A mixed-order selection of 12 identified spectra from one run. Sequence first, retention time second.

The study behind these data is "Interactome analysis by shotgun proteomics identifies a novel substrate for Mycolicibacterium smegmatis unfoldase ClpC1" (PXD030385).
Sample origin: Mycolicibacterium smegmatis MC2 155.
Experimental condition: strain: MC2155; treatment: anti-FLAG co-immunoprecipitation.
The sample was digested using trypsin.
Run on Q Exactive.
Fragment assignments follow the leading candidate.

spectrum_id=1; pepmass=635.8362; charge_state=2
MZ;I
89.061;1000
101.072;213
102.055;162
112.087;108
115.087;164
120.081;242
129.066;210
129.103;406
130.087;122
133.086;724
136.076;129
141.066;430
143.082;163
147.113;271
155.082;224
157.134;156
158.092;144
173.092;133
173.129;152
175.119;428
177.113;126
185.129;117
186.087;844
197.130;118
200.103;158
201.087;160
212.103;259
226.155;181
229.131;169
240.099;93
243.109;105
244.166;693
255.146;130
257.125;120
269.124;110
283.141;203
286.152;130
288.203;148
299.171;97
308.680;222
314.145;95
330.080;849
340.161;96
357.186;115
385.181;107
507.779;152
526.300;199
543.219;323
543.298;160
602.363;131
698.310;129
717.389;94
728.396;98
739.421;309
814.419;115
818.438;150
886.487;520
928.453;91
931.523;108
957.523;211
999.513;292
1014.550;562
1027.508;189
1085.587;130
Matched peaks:
ion	m/z
y1	147.113
y2	244.166
y6	526.300
y8	739.421
y9	886.487
y10	957.523
y11	1014.550
y11^2	507.779
y12	1085.587
y12^2	543.298
b3	186.087
b4	257.125
b5	314.145
b6	385.181
b13	1027.508
y1-18	129.103
y1-17	130.087
y2-18	226.155
a3	158.092
a4	229.131
a5	286.152
a6	357.186
a13	999.513
int. GAA	200.103
int. PGG	212.103
int. PGGA	283.141
immonium R-17	112.087
immonium F	120.081
Peptide call: GGAAGAFGRPGGAPK - very strong
RT (min): 75.5

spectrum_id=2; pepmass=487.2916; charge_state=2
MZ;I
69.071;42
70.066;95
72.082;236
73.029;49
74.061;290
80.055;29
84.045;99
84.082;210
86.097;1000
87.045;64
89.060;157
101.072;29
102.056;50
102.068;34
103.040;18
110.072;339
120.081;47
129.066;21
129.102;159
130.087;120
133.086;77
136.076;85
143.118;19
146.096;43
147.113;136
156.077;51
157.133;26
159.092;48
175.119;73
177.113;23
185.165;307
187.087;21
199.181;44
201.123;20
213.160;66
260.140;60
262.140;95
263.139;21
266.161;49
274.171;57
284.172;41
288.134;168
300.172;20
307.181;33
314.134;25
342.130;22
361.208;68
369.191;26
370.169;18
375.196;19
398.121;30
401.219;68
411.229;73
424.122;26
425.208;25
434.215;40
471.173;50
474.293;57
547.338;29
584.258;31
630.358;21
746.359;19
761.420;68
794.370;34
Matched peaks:
ion	m/z
y1	147.113
y2	262.140
y3	361.208
y4	474.293
y6	761.420
b2	213.160
y1-18	129.102
y1-17	130.087
a2	185.165
int. VT	201.123
int. TW-28	260.140
int. TW	288.134
int. WL	300.172
int. TWL	401.219
immonium V	72.082
immonium T	74.061
immonium K-17	84.082
immonium L/I	86.097
immonium W	159.092
Peptide call: IVTWLVDK - very strong
RT (min): 81.9

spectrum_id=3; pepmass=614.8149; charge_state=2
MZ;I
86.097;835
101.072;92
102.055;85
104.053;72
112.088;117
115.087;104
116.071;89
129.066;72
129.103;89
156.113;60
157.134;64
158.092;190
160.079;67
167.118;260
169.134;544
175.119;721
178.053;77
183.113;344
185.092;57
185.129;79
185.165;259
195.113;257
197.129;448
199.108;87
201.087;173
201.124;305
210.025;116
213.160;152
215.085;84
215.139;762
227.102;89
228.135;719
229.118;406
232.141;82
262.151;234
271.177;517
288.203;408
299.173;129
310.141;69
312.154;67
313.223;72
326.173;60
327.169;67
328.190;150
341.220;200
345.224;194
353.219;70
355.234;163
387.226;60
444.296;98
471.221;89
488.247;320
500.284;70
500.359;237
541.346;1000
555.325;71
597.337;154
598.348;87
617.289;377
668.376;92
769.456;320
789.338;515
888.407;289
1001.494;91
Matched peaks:
ion	m/z
y1	175.119
y2	262.151
y4	488.247
y5	617.289
y7	789.338
y8	888.407
y9	1001.494
b2	129.066
b3	228.135
b4	341.220
y1-17	158.092
y4-17	471.221
a2	101.072
a4	313.223
immonium L/I	86.097
immonium E	102.055
immonium R-17	112.088
Peptide call: GAVLVGDEPESR - very strong
RT (min): 42.4

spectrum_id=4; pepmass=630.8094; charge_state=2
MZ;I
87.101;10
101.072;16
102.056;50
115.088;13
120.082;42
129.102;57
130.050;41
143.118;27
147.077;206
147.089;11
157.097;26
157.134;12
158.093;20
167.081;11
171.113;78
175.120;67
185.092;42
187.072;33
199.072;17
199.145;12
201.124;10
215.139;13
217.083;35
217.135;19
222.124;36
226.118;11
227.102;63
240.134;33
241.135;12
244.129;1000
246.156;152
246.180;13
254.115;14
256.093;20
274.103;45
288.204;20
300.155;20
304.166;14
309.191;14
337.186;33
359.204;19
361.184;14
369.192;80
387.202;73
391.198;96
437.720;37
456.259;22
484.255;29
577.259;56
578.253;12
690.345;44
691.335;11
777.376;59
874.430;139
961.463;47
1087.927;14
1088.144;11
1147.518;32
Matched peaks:
ion	m/z
y1	175.120
y2	246.156
y3	361.184
y5	577.259
y6	690.345
y7	777.376
y8	874.430
y8^2	437.720
y9	961.463
y11	1147.518
b2	171.113
b3	300.155
y1-17	158.093
a2	143.118
int. GES-18	256.093
int. GES	274.103
immonium E	102.056
Peptide call: LGESPSLSEDAR - very strong
RT (min): 42.8

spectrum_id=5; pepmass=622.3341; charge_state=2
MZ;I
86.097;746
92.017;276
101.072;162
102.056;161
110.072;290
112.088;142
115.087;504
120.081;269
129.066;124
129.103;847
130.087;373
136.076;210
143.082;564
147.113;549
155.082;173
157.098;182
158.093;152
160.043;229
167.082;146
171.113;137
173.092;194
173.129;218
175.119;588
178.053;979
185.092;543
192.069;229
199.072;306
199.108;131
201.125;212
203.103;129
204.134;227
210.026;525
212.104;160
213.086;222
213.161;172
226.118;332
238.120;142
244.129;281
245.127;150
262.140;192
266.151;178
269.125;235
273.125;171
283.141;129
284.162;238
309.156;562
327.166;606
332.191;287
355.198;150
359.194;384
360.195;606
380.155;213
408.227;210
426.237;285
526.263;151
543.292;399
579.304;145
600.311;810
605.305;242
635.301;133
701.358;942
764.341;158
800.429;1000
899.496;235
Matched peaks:
ion	m/z
y1	147.113
y2	204.134
y4	332.191
y6	543.292
y7	600.311
y8	701.358
y9	800.429
y10	899.496
b2	143.082
b3	244.129
y1-18	129.103
y1-17	130.087
y6-17	526.263
b3-18	226.118
b4-18	327.166
b5-18	426.237
a2	115.087
int. GPN	269.125
int. VTGP	355.198
Peptide call: AATTVVTGPNGAGK - very strong
RT (min): 37.3

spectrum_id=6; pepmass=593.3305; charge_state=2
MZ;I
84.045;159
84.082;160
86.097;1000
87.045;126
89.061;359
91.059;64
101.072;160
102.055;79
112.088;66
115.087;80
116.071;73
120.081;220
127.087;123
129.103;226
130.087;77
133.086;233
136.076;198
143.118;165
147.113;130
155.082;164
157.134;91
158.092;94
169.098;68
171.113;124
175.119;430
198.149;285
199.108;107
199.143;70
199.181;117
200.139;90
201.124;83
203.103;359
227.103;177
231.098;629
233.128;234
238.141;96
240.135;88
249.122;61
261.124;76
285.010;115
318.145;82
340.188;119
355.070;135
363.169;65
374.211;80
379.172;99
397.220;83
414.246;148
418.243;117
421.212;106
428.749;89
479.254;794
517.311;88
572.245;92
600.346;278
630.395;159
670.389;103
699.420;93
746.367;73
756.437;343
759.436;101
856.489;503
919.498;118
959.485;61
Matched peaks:
ion	m/z
y1	175.119
y4	418.243
y5	517.311
y6	630.395
y7	759.436
y8	856.489
y8^2	428.749
b2	231.098
y1-17	158.092
a2	203.103
int. PEL	340.188
immonium E-18	84.045
immonium L/I	86.097
immonium E	102.055
immonium R-17	112.088
Peptide call: TEVPELVGVSR - very strong
RT (min): 68.3

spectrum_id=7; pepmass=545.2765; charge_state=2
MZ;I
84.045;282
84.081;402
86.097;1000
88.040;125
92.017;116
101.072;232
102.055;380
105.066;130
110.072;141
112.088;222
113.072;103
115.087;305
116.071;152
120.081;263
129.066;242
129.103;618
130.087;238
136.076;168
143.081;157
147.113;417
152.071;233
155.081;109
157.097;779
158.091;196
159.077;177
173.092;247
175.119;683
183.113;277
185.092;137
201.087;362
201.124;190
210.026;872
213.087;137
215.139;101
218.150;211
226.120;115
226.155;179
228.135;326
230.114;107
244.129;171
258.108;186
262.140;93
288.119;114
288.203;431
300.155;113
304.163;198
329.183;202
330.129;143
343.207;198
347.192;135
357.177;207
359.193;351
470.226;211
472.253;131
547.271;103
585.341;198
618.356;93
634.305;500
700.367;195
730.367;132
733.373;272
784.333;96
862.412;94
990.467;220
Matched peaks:
ion	m/z
y1	147.113
y2	218.150
y3	347.192
y5	547.271
y6	634.305
y7	733.373
y8	862.412
y10	990.467
b2	157.097
b3	228.135
b4	357.177
y1-17	130.087
y2-17	201.124
y3-18	329.183
a2	129.103
int. GAE	258.108
int. SAE	288.119
int. AEV	300.155
int. AEE	330.129
immonium E-18	84.045
immonium K-17	84.081
immonium E	102.055
Peptide call: VGAEVSAEEAK - very strong
RT (min): 36.3

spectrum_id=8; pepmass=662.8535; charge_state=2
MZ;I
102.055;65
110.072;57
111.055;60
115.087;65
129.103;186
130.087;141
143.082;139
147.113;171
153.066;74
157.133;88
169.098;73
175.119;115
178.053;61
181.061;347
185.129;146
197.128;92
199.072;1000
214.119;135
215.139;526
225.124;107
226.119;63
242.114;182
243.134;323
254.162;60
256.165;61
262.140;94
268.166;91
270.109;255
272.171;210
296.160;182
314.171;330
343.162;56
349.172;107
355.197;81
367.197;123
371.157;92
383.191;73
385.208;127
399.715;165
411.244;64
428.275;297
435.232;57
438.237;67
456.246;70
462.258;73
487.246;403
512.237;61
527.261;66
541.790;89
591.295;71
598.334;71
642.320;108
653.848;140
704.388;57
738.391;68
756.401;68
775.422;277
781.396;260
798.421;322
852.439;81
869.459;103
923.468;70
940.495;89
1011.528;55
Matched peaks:
ion	m/z
y1	175.119
y2	272.171
y3	428.275
y7	798.421
y7^2	399.715
y8	869.459
y8^2	435.232
y9	940.495
y10	1011.528
y11^2	541.790
y12^2	598.334
b2	243.134
b3	314.171
b4	385.208
b5	456.246
y2-18	254.162
y3-17	411.244
y7-17	781.396
y8-17	852.439
y9-17	923.468
b2-18	225.124
b3-18	296.160
b4-18	367.197
b5-18	438.237
a1	102.055
a2	215.139
precursor-18^2	653.848
int. AA-28	115.087
int. AA	143.082
int. LA-28	157.133
int. AP	169.098
int. LA	185.129
int. AAA	214.119
int. LAA	256.165
int. PASD	371.157
int. PASDR	527.261
Peptide call: ELAAAAPASDRPR - very strong
RT (min): 37.0

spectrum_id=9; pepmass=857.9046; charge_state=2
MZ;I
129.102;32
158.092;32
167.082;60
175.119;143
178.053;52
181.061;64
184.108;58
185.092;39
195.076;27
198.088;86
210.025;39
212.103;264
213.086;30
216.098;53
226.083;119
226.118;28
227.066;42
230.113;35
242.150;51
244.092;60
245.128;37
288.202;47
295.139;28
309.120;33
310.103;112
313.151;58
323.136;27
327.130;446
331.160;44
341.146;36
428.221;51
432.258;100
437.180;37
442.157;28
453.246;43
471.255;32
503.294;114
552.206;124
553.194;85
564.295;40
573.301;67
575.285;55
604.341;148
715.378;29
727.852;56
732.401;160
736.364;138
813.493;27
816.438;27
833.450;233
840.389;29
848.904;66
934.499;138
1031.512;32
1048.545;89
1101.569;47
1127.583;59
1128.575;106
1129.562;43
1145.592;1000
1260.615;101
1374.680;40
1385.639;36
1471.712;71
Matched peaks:
ion	m/z
y1	175.119
y2	288.202
y4	432.258
y5	503.294
y6	604.341
y7	732.401
y8	833.450
y9	934.499
y10	1048.545
y11	1145.592
y11^2	573.301
y12	1260.615
y13	1374.680
y14	1471.712
y14^2	736.364
b2	244.092
b3	341.146
y1-17	158.092
y7-17	715.378
y10-17	1031.512
y11-18	1127.583
y11-17	1128.575
y11-18^2	564.295
y14-17^2	727.852
b2-18	226.083
b2-17	227.066
b3-18	323.136
b4-18	437.180
b5-18	552.206
b5-17	553.194
a2	216.098
a3	313.151
precursor-18^2	848.904
int. PN-28	184.108
int. DP-28	185.092
int. PN	212.103
int. DP	213.086
int. TQ	230.113
int. DPN	327.130
int. TTQ	331.160
int. DPND	442.157
Peptide call: QDPNDPNTTQTAGSIR - very strong
RT (min): 39.4

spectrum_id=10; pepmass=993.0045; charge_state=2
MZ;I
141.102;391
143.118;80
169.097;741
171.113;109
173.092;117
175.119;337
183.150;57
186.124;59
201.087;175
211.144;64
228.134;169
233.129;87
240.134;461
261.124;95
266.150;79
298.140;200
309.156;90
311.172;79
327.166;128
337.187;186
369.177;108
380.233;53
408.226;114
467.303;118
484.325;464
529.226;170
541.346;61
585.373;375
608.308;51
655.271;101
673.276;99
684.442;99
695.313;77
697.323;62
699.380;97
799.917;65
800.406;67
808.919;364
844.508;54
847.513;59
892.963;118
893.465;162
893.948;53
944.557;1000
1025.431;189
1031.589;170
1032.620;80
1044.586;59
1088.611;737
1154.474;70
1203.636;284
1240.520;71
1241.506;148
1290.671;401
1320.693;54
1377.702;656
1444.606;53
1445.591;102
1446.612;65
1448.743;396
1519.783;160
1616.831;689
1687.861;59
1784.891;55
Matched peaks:
ion	m/z
y1	175.119
y4	484.325
y5	585.373
y6	684.442
y8	944.557
y9	1031.589
y10	1088.611
y11	1203.636
y12	1290.671
y13	1377.702
y14	1448.743
y15	1519.783
y16	1616.831
y16^2	808.919
y17	1687.861
y18^2	892.963
b2	201.087
b3	298.140
b4	369.177
b7	608.308
y4-17	467.303
y16-18^2	799.917
y16-17^2	800.406
a2	173.092
int. PA-28	141.102
int. PA	169.097
int. PL-28	183.150
int. PL	211.144
int. PY-28	233.129
int. APA	240.134
int. PY	261.124
int. PAP	266.150
int. APAA	311.172
int. PAAS	327.166
int. PAPA	337.187
int. PAPAA	408.226
int. PAASSD	529.226
y18^2 13C	893.465
Peptide call: AEPAPAASSDGSPYVTPLVR - very strong
RT (min): 67.9

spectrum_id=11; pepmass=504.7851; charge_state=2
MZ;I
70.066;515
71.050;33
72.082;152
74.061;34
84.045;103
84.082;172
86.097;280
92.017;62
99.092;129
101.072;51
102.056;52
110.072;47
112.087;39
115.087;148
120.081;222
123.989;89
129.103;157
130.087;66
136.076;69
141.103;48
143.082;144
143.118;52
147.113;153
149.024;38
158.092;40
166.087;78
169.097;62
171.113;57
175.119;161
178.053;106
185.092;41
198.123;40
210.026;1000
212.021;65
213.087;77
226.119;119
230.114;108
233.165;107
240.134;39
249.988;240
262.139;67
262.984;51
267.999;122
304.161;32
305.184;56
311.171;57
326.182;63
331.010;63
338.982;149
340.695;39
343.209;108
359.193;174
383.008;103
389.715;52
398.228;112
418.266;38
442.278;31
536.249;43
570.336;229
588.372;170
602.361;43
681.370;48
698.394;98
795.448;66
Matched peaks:
ion	m/z
y1	175.119
y3	343.209
y4	442.278
y6	570.336
y7	698.394
y8	795.448
y8^2	398.228
b2	143.082
b4	311.171
y1-17	158.092
y3-17	326.182
y7-17	681.370
y8-17^2	389.715
a2	115.087
int. AAP	240.134
immonium P	70.066
immonium V	72.082
immonium Q-17	84.045
immonium Q	101.072
immonium R-17	112.087
Peptide call: AAAPQGAVPAR - very strong
RT (min): 35.8

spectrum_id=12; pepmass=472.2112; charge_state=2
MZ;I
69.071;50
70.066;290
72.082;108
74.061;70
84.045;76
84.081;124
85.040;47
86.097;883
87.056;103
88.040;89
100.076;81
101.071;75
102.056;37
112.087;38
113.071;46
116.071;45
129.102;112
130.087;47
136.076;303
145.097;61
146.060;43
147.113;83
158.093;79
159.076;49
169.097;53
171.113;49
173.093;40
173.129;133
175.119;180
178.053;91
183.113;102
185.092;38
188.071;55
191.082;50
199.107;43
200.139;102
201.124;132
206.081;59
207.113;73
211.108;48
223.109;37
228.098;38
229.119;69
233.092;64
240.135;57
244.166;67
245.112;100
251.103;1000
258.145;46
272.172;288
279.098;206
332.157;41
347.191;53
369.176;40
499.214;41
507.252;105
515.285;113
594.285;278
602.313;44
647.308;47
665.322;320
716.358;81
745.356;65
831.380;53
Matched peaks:
ion	m/z
y1	175.119
y5	507.252
y6	594.285
y7	665.322
b2	279.098
y1-17	158.093
y3-17	332.157
y7-18	647.308
a1	88.040
a2	251.103
immonium T	74.061
immonium R-17	112.087
immonium Y	136.076
Peptide call: DYASGTSSR - very strong
RT (min): 26.2